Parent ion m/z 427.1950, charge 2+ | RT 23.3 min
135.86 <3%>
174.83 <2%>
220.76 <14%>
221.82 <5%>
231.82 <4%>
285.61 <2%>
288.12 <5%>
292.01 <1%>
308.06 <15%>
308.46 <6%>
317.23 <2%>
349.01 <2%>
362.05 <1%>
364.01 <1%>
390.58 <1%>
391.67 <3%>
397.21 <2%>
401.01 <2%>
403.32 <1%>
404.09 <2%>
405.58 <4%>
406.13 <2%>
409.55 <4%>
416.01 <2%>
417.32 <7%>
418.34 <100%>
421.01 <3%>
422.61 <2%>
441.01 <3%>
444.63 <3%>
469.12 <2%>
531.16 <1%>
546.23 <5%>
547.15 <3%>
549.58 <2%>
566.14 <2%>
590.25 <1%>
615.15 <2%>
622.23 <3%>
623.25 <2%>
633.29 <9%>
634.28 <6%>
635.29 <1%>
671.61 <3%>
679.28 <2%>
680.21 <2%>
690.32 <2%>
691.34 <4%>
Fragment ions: 288.12 y2 | 417.32 y3 | 546.23 y4 | 633.29 y5 | 690.32 y6 | 220.76 b2 | 308.06 b3 | 418.34 precursor-H2O++
Proposed peptide: YGSEELR (99%)
Calculated monoisotopic mass: 852.3977 Da | Explained intensity: 61% | Cleavages seen: 5 of 6 | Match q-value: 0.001 | Observed mass: 852.375 Da

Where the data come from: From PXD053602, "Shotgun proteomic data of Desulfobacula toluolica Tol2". Species of origin: Desulfobacula toluolica Tol2. The sample was digested using trypsin. Data were collected on Bruker Daltonics amaZon series. Expect fragment mass errors of up to 0.5 m/z.